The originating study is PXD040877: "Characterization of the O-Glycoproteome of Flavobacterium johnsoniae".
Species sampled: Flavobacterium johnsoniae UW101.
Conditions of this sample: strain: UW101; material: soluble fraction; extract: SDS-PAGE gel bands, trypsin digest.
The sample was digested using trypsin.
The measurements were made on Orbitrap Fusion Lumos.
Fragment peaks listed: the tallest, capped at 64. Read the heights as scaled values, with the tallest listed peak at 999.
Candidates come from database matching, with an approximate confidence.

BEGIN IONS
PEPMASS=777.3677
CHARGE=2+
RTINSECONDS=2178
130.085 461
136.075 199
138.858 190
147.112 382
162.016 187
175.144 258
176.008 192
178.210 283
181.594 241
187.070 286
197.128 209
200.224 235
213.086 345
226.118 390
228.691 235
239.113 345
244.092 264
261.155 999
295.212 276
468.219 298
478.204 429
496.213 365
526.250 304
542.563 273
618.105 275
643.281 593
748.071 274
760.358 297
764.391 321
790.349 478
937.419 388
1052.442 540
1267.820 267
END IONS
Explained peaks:
y2 261.16
b6 643.28
b9 1052.44
b7 790.35
y1-NH3 130.09
b5-H2O 478.20
b8 937.42
y1 147.11
b5 496.21
internal TH 239.11
y6 764.39
a5 468.22
b2 187.07
internal DQ 244.09
Best match: DAATHFFFDQINK
Probability: 0.99
Error: -6.6 ppm
Share of listed intensity explained: 56%
Protein's organism: Flavobacterium johnsoniae
Neutral mass: 1552.721 Da